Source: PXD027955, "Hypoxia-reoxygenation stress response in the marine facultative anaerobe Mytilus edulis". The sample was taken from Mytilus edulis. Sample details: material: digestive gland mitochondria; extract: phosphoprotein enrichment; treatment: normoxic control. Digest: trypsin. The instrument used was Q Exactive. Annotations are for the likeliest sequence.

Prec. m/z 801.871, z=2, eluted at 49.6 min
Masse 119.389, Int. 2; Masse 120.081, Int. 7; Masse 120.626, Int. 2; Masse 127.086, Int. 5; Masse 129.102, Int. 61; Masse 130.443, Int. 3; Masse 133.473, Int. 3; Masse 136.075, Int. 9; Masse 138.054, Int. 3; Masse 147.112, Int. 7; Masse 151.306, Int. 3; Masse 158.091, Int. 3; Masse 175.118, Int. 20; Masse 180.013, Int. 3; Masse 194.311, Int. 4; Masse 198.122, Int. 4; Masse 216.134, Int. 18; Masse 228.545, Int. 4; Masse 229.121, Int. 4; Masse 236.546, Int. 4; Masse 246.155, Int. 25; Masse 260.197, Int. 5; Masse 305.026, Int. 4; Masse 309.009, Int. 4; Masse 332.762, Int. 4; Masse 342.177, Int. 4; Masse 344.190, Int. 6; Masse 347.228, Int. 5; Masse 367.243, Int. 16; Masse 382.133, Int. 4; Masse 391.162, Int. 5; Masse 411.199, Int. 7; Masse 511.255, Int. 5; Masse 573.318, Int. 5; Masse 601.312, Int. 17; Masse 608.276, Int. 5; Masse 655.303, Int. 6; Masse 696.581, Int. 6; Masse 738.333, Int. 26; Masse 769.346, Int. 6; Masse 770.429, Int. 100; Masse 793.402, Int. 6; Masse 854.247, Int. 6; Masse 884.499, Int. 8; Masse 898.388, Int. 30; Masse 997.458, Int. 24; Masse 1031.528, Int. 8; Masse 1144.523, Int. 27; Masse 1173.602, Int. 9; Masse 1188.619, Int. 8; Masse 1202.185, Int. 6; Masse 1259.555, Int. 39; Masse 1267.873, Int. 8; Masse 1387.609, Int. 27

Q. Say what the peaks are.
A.
* 175.118 = y1 +R
* 655.303 = y5
* 769.346 = y6 +N
* 898.388 = y7 +E
* 997.458 = y8 +V
* 1144.523 = y9 +F
* 1259.555 = y10 +D
* 1387.609 = y11 +Q
* 216.134 = b2 +SK
* 344.190 = b3 +Q
* 158.091 = y1-NH3
* 198.122 = b2-H2O
* 391.162 = QDF internal
* 120.081 = immonium F
* 136.075 = immonium Y

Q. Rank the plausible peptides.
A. SKQDFVENYSETR
Match probability: 0.99

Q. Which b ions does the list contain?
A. b2 and b3.